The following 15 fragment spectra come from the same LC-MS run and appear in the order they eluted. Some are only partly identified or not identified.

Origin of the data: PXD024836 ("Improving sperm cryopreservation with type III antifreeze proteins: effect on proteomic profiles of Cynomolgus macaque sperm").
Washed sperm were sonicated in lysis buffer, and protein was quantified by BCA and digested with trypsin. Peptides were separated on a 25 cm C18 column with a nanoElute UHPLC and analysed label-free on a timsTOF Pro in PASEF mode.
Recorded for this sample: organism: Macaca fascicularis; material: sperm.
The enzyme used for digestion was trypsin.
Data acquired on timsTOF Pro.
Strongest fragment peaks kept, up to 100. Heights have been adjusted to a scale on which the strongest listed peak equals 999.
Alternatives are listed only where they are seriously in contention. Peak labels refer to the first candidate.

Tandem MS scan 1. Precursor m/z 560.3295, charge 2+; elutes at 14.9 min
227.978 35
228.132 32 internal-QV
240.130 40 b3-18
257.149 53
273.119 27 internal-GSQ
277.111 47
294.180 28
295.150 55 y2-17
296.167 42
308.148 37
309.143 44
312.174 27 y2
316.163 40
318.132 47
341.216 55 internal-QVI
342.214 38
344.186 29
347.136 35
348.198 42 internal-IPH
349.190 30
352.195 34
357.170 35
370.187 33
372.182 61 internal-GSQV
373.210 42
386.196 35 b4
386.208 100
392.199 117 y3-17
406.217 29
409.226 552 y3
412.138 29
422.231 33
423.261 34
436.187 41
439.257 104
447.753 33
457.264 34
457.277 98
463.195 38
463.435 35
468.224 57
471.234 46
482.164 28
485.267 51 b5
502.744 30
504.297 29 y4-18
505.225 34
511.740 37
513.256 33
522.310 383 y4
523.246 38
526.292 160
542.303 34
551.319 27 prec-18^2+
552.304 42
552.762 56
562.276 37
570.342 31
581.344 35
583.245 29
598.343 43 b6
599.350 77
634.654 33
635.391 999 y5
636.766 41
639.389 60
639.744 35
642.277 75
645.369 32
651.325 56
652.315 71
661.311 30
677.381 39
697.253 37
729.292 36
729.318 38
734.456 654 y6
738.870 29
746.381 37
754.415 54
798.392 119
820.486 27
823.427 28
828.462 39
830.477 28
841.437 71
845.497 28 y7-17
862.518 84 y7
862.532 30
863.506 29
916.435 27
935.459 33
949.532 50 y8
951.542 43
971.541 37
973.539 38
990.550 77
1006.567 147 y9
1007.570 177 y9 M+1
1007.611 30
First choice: IGSQVIIPHR 99%
Precursor neutral mass: 1118.644 Da; Residues the ladder does not order: H9-R10

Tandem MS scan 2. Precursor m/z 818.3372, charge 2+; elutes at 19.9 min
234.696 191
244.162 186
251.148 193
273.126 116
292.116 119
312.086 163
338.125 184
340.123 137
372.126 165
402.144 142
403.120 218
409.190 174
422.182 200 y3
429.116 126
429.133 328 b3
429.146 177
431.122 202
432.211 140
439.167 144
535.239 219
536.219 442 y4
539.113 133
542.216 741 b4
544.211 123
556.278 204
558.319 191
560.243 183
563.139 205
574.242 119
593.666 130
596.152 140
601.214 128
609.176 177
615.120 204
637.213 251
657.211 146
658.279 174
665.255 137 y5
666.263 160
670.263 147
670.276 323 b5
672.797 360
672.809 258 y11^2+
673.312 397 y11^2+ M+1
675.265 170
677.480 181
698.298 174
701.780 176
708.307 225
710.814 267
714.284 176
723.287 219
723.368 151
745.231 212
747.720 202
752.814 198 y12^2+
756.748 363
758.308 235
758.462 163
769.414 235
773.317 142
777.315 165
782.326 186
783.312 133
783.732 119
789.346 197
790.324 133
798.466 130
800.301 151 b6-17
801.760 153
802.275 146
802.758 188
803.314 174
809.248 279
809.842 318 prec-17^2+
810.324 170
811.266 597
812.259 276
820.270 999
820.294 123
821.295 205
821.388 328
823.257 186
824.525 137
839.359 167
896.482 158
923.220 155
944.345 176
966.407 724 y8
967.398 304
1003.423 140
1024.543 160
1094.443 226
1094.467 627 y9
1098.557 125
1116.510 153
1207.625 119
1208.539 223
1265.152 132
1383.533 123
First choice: MC(+57.02)HLQFPGENC(+57.02)SR 99%
Precursor neutral mass: 1634.660 Da; Residues the ladder does not order: F6-G8, C11-R13

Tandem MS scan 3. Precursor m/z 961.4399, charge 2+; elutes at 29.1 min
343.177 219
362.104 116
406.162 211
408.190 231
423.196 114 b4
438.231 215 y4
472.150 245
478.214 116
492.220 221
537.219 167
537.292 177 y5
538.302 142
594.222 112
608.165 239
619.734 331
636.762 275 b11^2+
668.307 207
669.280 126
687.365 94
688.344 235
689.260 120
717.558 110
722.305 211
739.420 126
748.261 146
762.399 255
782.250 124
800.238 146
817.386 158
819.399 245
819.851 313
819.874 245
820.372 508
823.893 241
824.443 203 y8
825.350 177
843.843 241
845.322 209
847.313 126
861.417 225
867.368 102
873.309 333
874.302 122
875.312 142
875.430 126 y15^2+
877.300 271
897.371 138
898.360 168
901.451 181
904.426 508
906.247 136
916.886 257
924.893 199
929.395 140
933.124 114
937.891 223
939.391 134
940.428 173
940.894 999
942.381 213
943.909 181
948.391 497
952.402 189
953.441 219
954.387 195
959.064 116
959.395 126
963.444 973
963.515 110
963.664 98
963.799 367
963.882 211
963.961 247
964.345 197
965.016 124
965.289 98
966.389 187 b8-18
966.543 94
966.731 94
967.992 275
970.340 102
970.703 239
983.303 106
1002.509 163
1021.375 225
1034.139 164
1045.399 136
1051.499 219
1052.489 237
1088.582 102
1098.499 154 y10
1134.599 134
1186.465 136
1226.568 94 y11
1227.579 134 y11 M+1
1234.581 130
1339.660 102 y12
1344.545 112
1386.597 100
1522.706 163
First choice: DGIHC(+57.02)LQC(+57.02)NSSLVYGAK 90%
Precursor neutral mass: 1920.865 Da; Residues the ladder does not order: D1-G2, I3-H4, C8-N9, Y14-K17

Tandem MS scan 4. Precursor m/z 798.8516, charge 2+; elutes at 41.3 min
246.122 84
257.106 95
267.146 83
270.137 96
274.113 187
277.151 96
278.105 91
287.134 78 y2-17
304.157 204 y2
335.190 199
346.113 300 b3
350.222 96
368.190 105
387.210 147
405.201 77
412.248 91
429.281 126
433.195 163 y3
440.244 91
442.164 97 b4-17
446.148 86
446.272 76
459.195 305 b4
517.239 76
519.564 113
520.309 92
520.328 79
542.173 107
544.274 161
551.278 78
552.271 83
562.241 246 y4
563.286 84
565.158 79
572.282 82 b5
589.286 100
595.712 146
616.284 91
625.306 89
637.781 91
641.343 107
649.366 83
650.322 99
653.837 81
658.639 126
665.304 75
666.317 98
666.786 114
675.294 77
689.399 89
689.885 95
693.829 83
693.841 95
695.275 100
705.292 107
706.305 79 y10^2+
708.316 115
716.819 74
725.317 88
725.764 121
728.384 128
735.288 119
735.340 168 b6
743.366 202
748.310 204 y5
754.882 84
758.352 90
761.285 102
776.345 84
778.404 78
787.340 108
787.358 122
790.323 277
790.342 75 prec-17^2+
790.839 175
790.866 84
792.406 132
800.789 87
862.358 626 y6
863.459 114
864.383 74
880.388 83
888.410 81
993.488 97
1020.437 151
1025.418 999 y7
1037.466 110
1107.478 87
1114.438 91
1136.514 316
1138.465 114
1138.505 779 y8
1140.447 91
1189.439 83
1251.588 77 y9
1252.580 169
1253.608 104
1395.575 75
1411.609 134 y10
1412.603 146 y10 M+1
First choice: GQC(+57.02)LLYNWEEER 99%
Precursor neutral mass: 1595.689 Da; Residues the ladder does not order: G1-Q2, E11-R12

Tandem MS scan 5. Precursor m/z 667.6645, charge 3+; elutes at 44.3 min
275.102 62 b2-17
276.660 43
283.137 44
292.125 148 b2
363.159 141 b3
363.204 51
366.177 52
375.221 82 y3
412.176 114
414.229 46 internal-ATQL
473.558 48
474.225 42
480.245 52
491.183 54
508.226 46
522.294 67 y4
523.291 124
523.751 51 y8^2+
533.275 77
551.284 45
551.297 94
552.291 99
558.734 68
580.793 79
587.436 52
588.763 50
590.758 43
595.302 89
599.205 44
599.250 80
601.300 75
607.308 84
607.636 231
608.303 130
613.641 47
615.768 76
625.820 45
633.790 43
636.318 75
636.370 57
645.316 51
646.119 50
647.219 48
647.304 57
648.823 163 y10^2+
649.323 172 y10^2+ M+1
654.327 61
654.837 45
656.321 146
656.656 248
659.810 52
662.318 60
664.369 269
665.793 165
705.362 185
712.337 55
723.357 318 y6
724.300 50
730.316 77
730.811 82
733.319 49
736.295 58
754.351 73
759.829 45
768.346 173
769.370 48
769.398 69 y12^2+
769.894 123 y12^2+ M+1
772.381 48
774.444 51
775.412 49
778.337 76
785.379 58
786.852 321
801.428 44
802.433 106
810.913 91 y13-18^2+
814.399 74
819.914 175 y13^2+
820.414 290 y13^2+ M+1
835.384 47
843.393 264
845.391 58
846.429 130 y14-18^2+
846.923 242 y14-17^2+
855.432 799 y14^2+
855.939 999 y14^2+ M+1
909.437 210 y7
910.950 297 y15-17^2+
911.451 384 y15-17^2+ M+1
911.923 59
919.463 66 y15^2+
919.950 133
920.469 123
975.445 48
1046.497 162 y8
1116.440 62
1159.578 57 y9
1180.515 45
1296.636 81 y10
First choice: YQATQLHLHWSNFLDK 99%
Precursor neutral mass: 1999.972 Da; Residues the ladder does not order: Q5-L6, S11-N12, L14-K16

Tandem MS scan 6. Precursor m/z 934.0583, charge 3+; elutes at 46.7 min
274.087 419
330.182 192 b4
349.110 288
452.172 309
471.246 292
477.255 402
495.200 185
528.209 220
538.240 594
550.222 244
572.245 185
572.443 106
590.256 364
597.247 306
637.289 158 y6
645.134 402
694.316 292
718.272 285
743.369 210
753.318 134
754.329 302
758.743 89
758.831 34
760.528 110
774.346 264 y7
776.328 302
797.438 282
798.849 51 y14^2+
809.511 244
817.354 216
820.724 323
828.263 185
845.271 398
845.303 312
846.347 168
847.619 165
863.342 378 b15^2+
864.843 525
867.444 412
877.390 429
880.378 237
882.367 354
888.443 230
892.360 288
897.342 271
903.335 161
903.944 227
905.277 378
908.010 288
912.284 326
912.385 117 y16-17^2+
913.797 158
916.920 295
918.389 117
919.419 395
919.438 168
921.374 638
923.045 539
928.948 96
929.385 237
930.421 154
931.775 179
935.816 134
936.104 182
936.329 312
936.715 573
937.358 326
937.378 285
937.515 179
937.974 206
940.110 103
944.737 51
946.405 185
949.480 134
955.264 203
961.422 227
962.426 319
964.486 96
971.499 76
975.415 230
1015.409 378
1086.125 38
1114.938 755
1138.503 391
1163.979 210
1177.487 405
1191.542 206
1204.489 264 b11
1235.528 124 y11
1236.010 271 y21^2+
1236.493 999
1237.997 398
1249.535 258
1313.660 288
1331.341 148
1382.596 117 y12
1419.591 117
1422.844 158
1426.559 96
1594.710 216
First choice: GGSKPFPC(+57.02)EEDDVFC(+57.02)GMLHC(+57.02)SGVSK 90%
Precursor neutral mass: 2799.153 Da; Residues the ladder does not order: G1-K4, P5-D11, D12-V13, G16-L18, C20-K25

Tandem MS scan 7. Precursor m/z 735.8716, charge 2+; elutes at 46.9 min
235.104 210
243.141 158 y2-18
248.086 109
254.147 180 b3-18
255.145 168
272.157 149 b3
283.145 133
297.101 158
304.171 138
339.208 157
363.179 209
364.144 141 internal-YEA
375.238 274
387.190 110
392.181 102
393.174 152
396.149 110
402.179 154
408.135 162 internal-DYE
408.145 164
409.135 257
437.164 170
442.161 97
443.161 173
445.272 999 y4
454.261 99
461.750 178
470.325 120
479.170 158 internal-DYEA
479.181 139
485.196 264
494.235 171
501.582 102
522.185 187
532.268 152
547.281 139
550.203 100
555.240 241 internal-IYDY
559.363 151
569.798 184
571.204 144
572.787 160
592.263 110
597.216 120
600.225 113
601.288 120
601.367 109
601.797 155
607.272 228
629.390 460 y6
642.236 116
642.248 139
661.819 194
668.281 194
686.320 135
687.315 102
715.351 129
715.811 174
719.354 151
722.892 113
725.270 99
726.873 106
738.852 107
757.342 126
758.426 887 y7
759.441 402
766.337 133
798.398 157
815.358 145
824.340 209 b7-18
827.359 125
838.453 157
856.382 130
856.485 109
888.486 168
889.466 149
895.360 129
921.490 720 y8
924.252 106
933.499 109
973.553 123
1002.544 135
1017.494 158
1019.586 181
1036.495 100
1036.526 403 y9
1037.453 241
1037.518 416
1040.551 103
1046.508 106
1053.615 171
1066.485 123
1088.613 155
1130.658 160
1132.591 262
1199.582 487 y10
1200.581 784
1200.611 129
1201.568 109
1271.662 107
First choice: GTIYDYEAIALNK 99%
Precursor neutral mass: 1469.729 Da; Residues the ladder does not order: G1-I3, A8-I9, A10-K13

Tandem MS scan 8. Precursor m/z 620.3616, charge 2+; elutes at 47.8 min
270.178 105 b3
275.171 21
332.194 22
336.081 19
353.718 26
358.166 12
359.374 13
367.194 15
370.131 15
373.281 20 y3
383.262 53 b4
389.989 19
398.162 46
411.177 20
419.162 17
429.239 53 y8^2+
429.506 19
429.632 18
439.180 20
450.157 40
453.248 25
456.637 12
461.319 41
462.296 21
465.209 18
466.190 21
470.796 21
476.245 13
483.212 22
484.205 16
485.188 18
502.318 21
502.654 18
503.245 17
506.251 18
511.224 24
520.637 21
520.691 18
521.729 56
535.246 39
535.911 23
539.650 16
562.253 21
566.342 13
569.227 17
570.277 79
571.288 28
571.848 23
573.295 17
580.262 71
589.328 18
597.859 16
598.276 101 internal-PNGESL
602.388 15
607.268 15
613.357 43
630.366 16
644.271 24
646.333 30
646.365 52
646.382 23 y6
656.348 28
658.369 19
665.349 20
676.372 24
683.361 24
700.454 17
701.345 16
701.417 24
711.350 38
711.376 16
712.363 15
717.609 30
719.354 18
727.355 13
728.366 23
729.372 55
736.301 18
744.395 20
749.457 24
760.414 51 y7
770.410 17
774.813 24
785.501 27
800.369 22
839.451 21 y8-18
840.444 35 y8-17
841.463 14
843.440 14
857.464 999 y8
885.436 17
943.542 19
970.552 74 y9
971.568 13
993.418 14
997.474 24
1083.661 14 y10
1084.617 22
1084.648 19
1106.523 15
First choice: GVLIPNGESLLK 99%
Precursor neutral mass: 1238.709 Da; Residues the ladder does not order: G1-V2, G7-S9, L10-K12

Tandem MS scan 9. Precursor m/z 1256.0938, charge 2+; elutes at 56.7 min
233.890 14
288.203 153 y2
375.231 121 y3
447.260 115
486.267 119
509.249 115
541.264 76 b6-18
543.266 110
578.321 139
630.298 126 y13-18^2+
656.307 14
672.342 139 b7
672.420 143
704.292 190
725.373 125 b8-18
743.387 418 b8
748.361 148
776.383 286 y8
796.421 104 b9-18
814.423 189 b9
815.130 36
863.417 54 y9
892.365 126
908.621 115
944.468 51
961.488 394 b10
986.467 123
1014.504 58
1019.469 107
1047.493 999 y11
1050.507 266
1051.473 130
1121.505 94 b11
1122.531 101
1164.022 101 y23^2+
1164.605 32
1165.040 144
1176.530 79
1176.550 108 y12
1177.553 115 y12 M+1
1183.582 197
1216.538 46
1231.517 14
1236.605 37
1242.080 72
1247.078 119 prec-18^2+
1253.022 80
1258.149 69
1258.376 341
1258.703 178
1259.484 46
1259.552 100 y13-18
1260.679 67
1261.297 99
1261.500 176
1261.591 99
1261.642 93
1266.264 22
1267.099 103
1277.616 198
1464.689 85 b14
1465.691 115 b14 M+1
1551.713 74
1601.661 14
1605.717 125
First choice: LASGETLAAFC(+57.02)LTEPSSGSDAASIR 90%
Precursor neutral mass: 2510.173 Da; Residues the ladder does not order: L1-A2, S3-L7, L12-T13, P15-S16, G18-A22, I24-R25

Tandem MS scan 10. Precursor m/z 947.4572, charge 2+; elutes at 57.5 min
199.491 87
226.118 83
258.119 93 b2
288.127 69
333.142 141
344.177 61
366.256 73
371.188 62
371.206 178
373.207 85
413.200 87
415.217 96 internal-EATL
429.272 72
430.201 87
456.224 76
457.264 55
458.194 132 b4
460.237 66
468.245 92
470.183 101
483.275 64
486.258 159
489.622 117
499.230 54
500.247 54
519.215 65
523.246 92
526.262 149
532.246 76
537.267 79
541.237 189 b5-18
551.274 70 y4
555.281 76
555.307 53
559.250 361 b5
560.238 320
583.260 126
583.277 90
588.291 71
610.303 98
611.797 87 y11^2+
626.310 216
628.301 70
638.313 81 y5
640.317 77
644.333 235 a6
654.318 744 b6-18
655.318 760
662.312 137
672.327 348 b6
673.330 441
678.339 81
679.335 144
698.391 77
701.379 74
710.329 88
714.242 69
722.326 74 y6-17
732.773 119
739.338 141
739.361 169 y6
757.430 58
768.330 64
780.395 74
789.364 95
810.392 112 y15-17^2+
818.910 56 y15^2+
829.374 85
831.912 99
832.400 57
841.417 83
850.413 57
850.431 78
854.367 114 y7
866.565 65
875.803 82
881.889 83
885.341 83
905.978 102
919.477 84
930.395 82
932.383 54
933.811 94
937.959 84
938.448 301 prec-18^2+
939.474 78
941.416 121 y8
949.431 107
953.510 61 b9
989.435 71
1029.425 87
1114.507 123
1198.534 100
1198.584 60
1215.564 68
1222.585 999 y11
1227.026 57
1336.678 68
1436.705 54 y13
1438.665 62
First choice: AWEATLPALSDTSQFEK 99%
Precursor neutral mass: 1892.900 Da; Residues the ladder does not order: A1-W2, E3-A4, P7-L9, Q14-K17

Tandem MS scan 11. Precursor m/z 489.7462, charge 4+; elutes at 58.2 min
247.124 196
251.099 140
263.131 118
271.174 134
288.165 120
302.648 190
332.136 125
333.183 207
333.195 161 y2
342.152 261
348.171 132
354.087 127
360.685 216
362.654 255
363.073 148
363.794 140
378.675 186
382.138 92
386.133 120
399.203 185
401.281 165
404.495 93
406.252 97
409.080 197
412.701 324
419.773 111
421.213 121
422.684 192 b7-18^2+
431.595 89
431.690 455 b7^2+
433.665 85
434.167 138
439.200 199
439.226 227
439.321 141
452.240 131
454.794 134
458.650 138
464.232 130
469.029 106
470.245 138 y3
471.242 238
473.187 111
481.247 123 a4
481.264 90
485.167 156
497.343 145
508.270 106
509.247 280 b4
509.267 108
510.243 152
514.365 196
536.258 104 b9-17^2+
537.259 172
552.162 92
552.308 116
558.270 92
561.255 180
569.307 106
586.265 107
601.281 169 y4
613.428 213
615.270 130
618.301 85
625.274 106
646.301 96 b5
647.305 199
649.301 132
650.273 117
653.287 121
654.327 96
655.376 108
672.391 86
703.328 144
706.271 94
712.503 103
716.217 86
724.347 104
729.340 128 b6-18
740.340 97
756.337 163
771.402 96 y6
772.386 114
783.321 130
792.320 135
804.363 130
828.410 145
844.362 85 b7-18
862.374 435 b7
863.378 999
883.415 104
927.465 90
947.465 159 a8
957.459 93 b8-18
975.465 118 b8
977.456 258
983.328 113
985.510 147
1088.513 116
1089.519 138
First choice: (-17.03)-QFLHHTDIIPGIMHWK 99%
Precursor neutral mass: 1954.956 Da; Residues the ladder does not order: Q1-H4, T6-D7, I9-P10, G11-I12, W15-K16

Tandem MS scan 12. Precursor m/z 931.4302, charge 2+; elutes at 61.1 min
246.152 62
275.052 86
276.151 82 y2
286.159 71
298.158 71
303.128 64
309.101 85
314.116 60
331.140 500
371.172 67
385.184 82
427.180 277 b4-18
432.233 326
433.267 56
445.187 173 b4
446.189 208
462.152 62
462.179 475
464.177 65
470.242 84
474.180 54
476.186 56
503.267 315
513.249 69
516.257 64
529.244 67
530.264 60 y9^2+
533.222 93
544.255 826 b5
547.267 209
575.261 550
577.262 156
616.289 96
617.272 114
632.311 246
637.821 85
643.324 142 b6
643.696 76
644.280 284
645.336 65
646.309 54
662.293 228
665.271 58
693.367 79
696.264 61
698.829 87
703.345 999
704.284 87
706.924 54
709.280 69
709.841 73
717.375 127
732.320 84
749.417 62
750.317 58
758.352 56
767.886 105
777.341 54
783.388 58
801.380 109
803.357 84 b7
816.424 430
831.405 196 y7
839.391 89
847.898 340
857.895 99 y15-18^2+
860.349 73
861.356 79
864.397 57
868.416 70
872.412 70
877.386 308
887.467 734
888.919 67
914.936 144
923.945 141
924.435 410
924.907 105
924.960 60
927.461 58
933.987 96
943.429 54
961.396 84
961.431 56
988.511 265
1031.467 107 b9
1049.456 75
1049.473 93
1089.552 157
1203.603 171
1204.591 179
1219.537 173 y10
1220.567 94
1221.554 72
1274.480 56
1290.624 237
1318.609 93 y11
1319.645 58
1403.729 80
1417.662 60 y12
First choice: (+42.01)-SDSLVVC(+57.02)EVDPELTEK 90%
Precursor neutral mass: 1860.846 Da; Residues the ladder does not order: S1-L4, E8-V9, D10-T14, E15-K16

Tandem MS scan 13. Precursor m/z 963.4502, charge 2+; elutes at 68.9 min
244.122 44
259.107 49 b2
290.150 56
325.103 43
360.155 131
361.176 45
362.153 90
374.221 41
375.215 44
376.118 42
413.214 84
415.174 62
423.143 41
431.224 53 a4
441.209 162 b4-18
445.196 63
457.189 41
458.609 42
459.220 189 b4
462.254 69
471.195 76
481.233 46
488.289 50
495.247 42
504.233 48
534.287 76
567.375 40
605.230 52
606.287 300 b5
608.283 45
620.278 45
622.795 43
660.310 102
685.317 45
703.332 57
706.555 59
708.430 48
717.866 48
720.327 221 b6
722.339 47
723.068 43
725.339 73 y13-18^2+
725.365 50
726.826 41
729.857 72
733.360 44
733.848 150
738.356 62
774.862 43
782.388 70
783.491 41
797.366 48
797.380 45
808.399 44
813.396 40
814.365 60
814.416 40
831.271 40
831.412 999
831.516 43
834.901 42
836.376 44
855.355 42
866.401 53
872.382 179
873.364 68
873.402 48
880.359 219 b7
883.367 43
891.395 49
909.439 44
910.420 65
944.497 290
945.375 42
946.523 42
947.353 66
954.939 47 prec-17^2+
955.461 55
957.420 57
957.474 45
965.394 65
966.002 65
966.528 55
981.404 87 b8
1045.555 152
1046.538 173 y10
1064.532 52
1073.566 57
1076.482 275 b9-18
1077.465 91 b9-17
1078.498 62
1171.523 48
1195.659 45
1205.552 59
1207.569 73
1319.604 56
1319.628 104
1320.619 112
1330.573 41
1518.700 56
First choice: (-17.03)-QFSIFNC(+57.02)TLPSEASVDK 90%
Precursor neutral mass: 1924.886 Da; Residues the ladder does not order: Q1-F2, S3-I4, L9-K17

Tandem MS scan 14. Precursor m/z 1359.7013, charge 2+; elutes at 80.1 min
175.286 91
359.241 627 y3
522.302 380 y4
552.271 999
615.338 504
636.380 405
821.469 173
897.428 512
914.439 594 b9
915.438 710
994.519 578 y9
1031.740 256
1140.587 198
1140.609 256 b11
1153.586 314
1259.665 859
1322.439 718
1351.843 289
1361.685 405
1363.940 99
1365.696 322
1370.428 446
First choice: VSPETVDSVIIGNVVQSSSNAIYLAR 60%; alternatively another sequence or form 40%
Precursor neutral mass: 2717.388 Da

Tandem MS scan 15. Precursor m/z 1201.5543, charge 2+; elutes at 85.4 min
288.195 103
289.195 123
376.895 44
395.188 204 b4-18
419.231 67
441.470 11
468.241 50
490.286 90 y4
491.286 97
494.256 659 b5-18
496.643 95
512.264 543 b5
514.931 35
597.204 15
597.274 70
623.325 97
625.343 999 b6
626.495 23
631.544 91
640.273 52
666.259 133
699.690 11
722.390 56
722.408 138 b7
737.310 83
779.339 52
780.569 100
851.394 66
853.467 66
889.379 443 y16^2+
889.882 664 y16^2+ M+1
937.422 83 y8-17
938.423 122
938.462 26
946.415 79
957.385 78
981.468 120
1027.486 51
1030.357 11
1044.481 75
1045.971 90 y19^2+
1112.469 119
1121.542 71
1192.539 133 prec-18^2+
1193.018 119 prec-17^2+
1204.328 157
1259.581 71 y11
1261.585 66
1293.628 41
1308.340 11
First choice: (-17.03)-QTVTVLPGGC(+57.02)FFASDDSFAMIR 90%
Precursor neutral mass: 2401.094 Da; Residues the ladder does not order: Q1-V3, T4-V5, G8-F11, F12-F18, A19-R22